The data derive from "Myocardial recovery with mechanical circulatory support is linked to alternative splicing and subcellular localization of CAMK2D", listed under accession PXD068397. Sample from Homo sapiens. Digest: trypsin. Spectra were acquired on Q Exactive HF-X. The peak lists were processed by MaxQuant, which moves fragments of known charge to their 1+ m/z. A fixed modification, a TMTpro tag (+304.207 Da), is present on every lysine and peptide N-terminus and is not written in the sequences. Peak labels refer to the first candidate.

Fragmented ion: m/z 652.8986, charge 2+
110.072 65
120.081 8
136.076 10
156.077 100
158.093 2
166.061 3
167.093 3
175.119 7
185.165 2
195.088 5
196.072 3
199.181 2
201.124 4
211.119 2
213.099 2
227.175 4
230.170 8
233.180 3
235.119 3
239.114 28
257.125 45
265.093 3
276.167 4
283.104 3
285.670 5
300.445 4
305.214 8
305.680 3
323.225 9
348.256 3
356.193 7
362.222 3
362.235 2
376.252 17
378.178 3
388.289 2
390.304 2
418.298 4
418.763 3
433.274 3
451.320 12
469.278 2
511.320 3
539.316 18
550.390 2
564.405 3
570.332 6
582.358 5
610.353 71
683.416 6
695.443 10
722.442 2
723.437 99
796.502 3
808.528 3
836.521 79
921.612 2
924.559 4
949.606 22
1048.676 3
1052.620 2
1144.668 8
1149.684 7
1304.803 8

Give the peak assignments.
[(156.077, "y1"), (723.437, "b4"), (836.521, "b5"), (610.353, "b3"), (110.072, "immonium H"), (257.125, "y2"), (239.114, "y2-18"), (949.606, "b6"), (539.316, "b2"), (376.252, "b1"), (695.443, "y6"), (136.076, "immonium Y"), (305.214, "whole tag"), (356.193, "y3"), (582.358, "y5"), (201.124, "int(VT)"), (227.175, "int(IL)"), (511.320, "a2"), (808.528, "a5"), (348.256, "a1"), (1048.676, "b7"), (921.612, "a6"), (469.278, "y4"), (199.181, "int(IL-28)")]

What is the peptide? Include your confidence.
AYAILLVTH
Confidence: almost certain
Other candidates: none found

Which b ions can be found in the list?
b1, b2, b3, b4, b5, b6 and b7.